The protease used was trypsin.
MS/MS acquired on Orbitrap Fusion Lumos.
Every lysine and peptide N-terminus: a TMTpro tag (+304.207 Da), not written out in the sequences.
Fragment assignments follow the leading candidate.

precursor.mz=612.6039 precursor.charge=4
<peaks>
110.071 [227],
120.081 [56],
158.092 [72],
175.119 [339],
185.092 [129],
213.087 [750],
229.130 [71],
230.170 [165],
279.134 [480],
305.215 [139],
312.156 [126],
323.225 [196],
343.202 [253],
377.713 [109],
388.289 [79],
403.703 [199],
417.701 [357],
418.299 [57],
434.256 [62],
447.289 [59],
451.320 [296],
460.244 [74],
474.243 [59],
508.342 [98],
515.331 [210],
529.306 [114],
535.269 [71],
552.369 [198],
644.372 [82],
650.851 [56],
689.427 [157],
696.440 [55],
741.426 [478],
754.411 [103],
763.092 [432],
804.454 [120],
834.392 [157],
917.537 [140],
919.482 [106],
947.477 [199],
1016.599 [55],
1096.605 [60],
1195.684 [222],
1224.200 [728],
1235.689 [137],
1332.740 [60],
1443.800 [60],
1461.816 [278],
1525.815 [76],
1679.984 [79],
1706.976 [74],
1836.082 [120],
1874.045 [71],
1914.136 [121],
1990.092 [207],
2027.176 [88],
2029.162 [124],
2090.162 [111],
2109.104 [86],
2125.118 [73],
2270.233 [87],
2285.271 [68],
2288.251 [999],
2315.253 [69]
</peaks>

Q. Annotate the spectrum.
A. 120.081 [imm. F]; 158.092 [y1-NH3]; 175.119 [y1]; 229.130 [y2-NH3]; 305.215 [cleaved tag]; 515.331 [y5]; 535.269 [b2]; 644.372 [y6]; 741.426 [y7]; 1096.605 [b4]; 1195.684 [y11]; 1224.200 [p(2+)]; 1235.689 [b5-NH3]; 1332.740 [b6-NH3]; 1706.976 [b9]; 1990.092 [b12]

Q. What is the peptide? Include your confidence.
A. DDKERPPFIPEGVIAR (99%)

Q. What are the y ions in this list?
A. y1, y5, y6, y7 and y11.